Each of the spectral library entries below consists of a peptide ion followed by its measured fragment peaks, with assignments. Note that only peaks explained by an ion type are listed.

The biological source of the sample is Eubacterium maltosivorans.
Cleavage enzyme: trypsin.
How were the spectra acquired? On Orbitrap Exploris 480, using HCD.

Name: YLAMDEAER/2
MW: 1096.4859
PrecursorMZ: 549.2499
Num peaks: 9
136.076 71 immonium Y
175.120 7 y1
249.160 51 a2
277.155 20 b2
504.243 7 y4
619.265 24 y5
750.306 23 y6
821.346 100 y7
934.426 15 y8
Match confidence: very strong

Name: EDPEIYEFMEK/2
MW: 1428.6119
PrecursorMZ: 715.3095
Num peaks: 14
129.102 60 y1-H2O
147.112 28 y1
199.107 37 internal PE-CO
227.067 23 b2-H2O
227.102 77 internal PE
324.120 31 b3-H2O
407.193 31 y3
453.160 21 b4-H2O
554.266 29 y4
593.278 74 y9(2+)
846.371 100 y6
959.454 70 y7
1088.518 33 y8
1185.568 38 y9
Match confidence: very strong